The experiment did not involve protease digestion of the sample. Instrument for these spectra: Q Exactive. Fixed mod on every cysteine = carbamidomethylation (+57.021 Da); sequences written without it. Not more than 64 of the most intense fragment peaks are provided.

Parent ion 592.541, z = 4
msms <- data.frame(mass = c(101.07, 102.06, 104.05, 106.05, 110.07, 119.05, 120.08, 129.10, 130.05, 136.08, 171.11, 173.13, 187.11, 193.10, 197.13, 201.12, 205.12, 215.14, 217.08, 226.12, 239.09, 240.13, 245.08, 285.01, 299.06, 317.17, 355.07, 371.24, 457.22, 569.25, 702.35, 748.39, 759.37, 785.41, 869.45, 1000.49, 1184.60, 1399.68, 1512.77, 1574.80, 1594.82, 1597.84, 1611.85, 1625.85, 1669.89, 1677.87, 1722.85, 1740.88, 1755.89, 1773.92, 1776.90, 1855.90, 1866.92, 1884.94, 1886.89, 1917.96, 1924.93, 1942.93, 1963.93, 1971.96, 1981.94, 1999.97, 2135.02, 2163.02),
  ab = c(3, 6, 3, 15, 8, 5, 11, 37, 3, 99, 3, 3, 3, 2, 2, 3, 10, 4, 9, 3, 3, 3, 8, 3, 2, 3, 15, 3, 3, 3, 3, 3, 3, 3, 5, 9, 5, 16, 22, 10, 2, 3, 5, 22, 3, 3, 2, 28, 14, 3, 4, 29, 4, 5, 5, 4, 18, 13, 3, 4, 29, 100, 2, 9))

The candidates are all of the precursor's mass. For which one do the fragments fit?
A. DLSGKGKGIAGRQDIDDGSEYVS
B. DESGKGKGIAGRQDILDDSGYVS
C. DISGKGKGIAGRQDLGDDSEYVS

Pick B, DESGKGKGIAGRQDILDDSGYVS. Ion types: b and y; matched: 7 for A, 14 for B and 6 for C.

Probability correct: 99%
Peak assignments: 1999.97 b20; 136.08 imm Y; 1855.90 b18; 1981.94 b20-H2O; 1740.88 b17; 1512.77 b15; 1625.85 b16; 1924.93 b19-H2O; 1399.68 b14; 106.05 y1; 1942.93 b19; 205.12 y2; 1000.49 b11; 2163.02 b21; 217.08 a2; 245.08 b2; 102.06 imm E; 1971.96 a20; 1776.90 y17-NH3; 457.22 internal GRQD; 759.37 b8; 371.24 internal GKGK; 187.11 y2-H2O; 748.39 b15-NH3++; 702.35 b7; 171.11 internal GI; 2135.02 a21; 1722.85 b17-H2O